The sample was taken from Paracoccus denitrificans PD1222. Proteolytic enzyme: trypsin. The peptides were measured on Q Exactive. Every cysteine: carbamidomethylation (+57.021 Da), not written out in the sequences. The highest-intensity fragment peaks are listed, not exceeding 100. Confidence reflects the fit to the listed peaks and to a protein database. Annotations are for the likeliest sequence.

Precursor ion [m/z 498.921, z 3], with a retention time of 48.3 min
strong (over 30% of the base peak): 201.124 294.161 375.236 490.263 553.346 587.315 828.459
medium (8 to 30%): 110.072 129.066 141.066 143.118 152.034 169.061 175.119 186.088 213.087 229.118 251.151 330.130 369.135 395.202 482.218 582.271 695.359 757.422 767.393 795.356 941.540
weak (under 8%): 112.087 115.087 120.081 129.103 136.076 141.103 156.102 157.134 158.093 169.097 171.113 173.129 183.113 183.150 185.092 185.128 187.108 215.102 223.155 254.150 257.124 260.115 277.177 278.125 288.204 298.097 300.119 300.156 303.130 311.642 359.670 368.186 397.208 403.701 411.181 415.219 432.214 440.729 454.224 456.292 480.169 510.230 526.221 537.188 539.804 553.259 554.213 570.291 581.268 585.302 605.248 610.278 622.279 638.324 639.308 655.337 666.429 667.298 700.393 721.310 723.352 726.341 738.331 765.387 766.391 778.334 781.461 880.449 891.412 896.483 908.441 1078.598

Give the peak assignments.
[(175.119, "y1"), (288.204, "y2"), (375.236, "y3"), (490.263, "y4"), (587.315, "y5"), (294.161, "y5 2+"), (700.393, "y6"), (757.422, "y7"), (828.459, "y8"), (941.540, "y9"), (1078.598, "y10"), (539.804, "y10 2+"), (655.337, "y12 2+"), (186.088, "b2"), (257.124, "b3"), (554.213, "b5"), (667.298, "b6"), (738.331, "b7"), (795.356, "b8"), (908.441, "b9"), (570.291, "y5-NH3"), (169.061, "b2-NH3"), (537.188, "b5-NH3"), (721.310, "b7-NH3"), (778.334, "b8-NH3"), (891.412, "b9-NH3"), (158.093, "a2"), (526.221, "a5"), (880.449, "a9"), (129.066, "AG internal"), (143.118, "GL-CO internal"), (157.134, "IA-CO internal"), (171.113, "GL internal"), (173.129, "SL-CO internal"), (183.113, "SL-H2O internal"), (185.092, "PD-CO internal"), (185.128, "IA internal"), (201.124, "SL internal"), (213.087, "PD internal"), (223.155, "HI-CO internal"), (251.151, "HI internal"), (298.097, "CH internal"), (300.119, "PDS internal"), (369.135, "ACH internal"), (411.181, "CHI internal"), (482.218, "ACHI internal"), (110.072, "immonium H"), (112.087, "immonium R-NH3")]

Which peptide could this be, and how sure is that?
GQACHIAGLPDSLR 0.99

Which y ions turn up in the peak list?
y1, y2, y3, y4, y5, y6, y7, y8, y9, y10 and y12.

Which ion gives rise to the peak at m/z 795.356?
The ion observed at m/z 795.356 is b8. It represents the first 8 residues (GQACHIAG), charge 1+.